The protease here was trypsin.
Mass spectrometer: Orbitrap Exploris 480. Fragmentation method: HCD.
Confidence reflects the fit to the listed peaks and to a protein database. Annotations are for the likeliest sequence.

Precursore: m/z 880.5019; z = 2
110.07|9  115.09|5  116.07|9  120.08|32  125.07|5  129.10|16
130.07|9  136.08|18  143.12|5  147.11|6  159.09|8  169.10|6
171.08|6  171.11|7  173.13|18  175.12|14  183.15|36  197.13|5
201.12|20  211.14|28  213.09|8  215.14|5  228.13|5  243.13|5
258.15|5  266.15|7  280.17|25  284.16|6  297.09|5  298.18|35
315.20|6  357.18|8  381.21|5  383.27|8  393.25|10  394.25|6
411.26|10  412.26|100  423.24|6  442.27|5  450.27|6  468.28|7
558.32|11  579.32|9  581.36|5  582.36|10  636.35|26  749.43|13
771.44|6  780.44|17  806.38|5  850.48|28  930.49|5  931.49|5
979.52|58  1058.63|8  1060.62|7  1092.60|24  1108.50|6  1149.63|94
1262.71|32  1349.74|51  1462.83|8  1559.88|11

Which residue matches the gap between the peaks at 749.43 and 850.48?
Observed difference: 101.05. Matching residue: threonine (T). Residue mass: 101.05.

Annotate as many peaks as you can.
y1: 175.12
y3: 423.24
y5: 579.32
y6: 636.35
y7: 749.43
y8: 850.48
y9: 979.52
y10: 1092.60
y11: 1149.63
y12: 1262.71
y13: 1349.74
y14: 1462.83
y15: 1559.88
y15^2+: 780.44
b2: 201.12
b3: 298.18
b4: 411.26
y15-18^2+: 771.44
b3-18: 280.17
b4-18: 393.25
a2: 173.13
a4: 383.27
LG-28 internal: 143.12
LG internal: 171.11
PL-28 internal: 183.15
TL-18 internal: 197.13
PL internal: 211.14
TL internal: 215.14
LGG internal: 228.13
IE internal: 243.13
SLG internal: 258.15
PLSLG internal: 468.28
PLSLGI internal: 581.36
immonium F: 120.08

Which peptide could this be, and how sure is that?
VTPLSLGIETLGGVFTR (99%)